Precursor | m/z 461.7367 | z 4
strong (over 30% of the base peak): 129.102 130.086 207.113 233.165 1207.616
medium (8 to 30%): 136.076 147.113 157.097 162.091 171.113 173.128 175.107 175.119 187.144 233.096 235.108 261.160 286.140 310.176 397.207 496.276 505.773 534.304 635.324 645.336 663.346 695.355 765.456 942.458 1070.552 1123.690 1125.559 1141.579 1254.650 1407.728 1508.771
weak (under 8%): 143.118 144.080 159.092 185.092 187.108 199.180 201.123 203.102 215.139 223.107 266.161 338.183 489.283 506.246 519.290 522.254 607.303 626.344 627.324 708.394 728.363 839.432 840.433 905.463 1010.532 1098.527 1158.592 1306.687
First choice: SFTTTVHKVDTMVSYK (confident, 99%)
Mass error: -0.5 ppm
Backbone bonds with an ion: 12 of 15
Protein: Mitotic spindle assembly checkpoint protein MAD2A (NEMVEDRAFT_v1g235892, A7SSG0)
Position in protein: 184-199
Species: Nematostella vectensis
Observed mass: 1842.918 Da
Fragment assignments: {"129.102": "y1-H2O", "130.086": "y1-NH3", "136.076": "Imm-Y", "147.113": "y1", "173.128": "int(TV-CO)", "175.107": "int(TT-CO)", "185.092": "int(TT-H2O)", "187.108": "int(VS)", "201.123": "int(TV)", "203.102": "int(TT)", "207.113": "a2", "233.096": "int(TM)", "235.108": "b2", "266.161": "int(HK)", "310.176": "y2", "338.183": "int(TVH)", "397.207": "y3", "496.276": "y4", "645.336": "y11-NH3++", "728.363": "y6", "942.458": "y8", "1070.552": "y9", "1207.616": "y10", "1306.687": "y11", "1407.728": "y12", "1508.771": "y13"}

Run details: The sample under study is from Nematostella vectensis. For digestion, trypsin was used. Note that the instrument was Q Exactive. These are deconvoluted peaks, so an ion of higher charge, the precursor included, can appear at its 1+ m/z.